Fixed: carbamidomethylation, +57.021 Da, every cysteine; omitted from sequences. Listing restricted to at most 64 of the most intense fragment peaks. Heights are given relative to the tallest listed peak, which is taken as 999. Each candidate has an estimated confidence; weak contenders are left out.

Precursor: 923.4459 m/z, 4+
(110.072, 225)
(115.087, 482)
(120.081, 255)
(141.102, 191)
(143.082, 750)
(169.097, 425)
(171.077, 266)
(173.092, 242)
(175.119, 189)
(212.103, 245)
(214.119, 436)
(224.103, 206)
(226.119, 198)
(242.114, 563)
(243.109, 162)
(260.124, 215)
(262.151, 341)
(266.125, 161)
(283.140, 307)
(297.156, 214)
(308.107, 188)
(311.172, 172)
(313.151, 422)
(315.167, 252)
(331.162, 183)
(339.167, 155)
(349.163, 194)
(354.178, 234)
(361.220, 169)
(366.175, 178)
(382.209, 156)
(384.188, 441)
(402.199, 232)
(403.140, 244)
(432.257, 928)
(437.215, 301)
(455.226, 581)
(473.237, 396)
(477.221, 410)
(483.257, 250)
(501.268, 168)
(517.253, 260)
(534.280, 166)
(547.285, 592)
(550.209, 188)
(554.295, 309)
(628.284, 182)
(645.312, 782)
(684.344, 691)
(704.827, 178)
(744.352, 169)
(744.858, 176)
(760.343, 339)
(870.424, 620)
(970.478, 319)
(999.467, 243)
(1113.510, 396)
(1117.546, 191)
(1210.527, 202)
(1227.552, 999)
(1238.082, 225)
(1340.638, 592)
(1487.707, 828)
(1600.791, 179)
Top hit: AAATSAVPAPNHQPEVFCNQIFINNEWHDAVSR (confident)
Mods: only the fixed ones; Monoisotopic mass: 3689.7434 Da; From protein: Aldehyde dehydrogenase, mitochondrial (Aldh2, P47738); Location: 21-53; Measured neutral mass: 3689.754 Da; Cleavage: one end was not made by the enzyme; Stretches of unproven order: V7-Q13, P14-Q20
Identified fragments:
1227.552  y10
432.257  y4
1487.707  y12
645.312  internal PAPNHQ
143.082  b2
684.344  y6
870.424  y7
547.285  y5
1340.638  y11
455.226  b6-H2O
242.114  internal ATS-H2O
115.087  a2
384.188  b5-H2O
214.119  b3
169.097  internal PA
477.221  internal PNHQ
473.237  b6
1113.510  y9
262.151  y2
554.295  b7-H2O
283.140  internal APN
517.253  internal PAPNH
120.081  imm F
315.167  b4
212.103  internal PN
403.140  internal CNQ
999.467  y8
173.092  internal AT
402.199  b5
1238.082  y20²⁺
110.072  imm H
260.124  internal ATS
297.156  b4-H2O
1210.527  y10-NH3
226.119  internal QP
349.163  internal PNH
141.102  internal PA-CO
175.119  y1
550.209  internal FCNQ
308.107  internal FC
331.162  internal AATS
1600.791  y13
744.858  y12²⁺ 13C
744.352  y12²⁺
361.220  y3
243.109  internal NQ
266.125  internal HQ

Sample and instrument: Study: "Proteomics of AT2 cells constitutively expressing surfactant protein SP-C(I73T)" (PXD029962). The origin of the sample is Mus musculus. Sample details: strain: C57BL/6J; material: isolated lung alveolar type 2 cells; genotype: Sftpc I73T knock-in (I73T/CreERT). Proteins were subjected to digestion with trypsin. Acquisition details: instrument Q Exactive HF, fragmentation HCD.